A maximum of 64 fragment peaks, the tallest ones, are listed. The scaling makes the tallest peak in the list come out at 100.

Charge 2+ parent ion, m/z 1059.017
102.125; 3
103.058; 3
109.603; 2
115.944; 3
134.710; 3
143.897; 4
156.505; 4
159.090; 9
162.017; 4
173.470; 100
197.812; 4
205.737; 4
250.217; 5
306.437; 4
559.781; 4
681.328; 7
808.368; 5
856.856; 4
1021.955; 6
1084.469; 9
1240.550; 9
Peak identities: immonium W (159.09), b6 (681.33), y6 (808.37), y8 (1084.47), y10 (1240.55)
Matches:
1. [Gln->pyro-Glu]-QIVWNGPVGVFEWDNFAR, probability 0.60
Measured neutral mass: 2116.019 Da

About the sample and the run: The sample comes from Labeo rohita. Sample conditions: material: intestine tissue; treatment: vehicle (PBS injection); time: 48 hours post infection. Cleaved with trypsin. Instrument: Orbitrap Fusion, HCD.